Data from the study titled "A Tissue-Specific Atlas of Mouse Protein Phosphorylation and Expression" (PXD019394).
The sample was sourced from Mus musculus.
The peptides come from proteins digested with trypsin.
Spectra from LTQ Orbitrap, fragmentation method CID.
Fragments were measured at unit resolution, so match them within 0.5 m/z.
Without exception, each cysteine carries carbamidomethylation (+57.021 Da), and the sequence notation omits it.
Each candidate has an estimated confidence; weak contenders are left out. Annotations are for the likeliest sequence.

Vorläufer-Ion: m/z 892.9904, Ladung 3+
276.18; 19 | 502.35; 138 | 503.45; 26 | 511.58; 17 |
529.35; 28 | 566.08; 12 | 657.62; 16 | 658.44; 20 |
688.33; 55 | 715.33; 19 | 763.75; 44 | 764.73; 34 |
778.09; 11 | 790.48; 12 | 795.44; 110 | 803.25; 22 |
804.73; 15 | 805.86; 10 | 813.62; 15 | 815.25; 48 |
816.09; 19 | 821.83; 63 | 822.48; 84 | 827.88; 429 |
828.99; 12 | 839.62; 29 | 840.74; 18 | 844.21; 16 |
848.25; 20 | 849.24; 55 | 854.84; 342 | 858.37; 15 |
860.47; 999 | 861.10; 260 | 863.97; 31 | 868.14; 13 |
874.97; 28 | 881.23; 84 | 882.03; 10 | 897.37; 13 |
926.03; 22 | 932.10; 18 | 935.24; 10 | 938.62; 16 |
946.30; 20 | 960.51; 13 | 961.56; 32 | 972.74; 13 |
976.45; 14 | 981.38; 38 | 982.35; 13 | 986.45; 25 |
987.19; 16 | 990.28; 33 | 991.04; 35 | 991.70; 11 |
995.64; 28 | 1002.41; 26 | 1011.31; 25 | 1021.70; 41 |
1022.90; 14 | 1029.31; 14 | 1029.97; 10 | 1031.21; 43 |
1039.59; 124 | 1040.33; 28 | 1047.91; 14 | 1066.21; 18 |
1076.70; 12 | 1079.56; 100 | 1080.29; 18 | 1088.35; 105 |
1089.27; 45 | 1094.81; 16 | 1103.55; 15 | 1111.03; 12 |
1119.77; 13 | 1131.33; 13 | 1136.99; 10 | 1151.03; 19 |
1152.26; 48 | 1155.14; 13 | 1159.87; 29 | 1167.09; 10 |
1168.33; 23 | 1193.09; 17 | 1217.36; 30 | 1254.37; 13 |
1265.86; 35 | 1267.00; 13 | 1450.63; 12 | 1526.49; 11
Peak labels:
502.35,y4
503.45,y4 isotope
529.35,b5
688.33,y6
763.75,b13++
795.44,b20-H2O+++
803.25,y7
860.47,p-H3PO4+++
961.56,y16-H3PO4++
986.45,b16-H2O++
995.64,b16++
1002.41,b9
1039.59,b18-H3PO4++
1079.56,b18-H2O++
1088.35,b18++ or b19-H3PO4++
1152.26,b20-H3PO4++
1159.87,y19++
1265.86,b21++
Best match: SRDAVETNEKS[+79.9663]NDS[+79.9663]T[+79.9663]DGEPEEK
How sure: fair
Lower-ranked matches: SRDAVET[+79.9663]NEKSNDS[+79.9663]T[+79.9663]DGEPEEK (speculative)
Same sequence; the site is what is uncertain.
Source protein: B-TFIID TATA-box binding protein associated factor 1 (Btaf1, E9QAE3)
Protein positions: 223-244